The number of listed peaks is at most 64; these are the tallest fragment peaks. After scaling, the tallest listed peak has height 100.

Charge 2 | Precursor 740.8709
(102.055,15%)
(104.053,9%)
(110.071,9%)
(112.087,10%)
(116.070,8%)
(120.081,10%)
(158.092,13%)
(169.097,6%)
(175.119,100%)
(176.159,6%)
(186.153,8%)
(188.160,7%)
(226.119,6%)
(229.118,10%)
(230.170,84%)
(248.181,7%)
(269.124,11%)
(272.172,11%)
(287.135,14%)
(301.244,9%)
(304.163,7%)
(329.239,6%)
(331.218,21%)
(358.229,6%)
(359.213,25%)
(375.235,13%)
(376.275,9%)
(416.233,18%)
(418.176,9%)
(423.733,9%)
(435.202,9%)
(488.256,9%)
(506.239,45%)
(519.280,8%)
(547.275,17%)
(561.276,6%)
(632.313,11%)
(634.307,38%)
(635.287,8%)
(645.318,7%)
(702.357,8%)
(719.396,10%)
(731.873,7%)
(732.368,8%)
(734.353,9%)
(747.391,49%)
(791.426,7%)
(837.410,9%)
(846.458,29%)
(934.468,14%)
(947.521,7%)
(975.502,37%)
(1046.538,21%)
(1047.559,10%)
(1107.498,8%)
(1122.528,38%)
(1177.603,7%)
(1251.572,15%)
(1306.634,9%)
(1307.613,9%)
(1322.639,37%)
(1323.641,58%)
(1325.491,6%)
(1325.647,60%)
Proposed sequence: [+229.1629]-EGMSIVEAMER (confident, 99%)
Mods: a TMT 6/10/11-plex tag on the N-terminus | Formula: C58[13C]4H106N15[15N]O21S2 | Share of listed intensity explained: 61% | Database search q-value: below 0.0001 | Measured neutral mass: 1479.727 Da | Order taken from the database: none
Ions assigned: Imm-E at 102.06; Imm-M at 104.05; Imm-R-NH3 at 112.09; y1-NH3 at 158.09; y1 at 175.12; internal-VE at 229.12; tag ion at 230.17; y2-NH3 at 287.14; y2 at 304.16; a1 at 331.22; b1 at 359.21; b2 at 416.23; y3-NH3 at 418.18; y3 at 435.20; y4 at 506.24; a3 at 519.28; b3 at 547.28; b4 at 634.31; y5 at 635.29; a5 at 719.40; y6 at 734.35; b5 at 747.39; b6 at 846.46; y8 at 934.47; b7 at 975.50; b8 at 1046.54; y10 at 1122.53; b10 at 1306.63

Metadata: The sample was taken from Rattus norvegicus. Conditions of this sample: strain: INS-1E; material: cell lysate; medium: Krebs-Ringer bicarbonate HEPES buffer; multiplexed conditions: high glucose 16.7 mM and low glucose 2.5 mM at 5, 30 and 60 min. Protease: trypsin. What were the spectra measured on? LTQ Orbitrap Elite.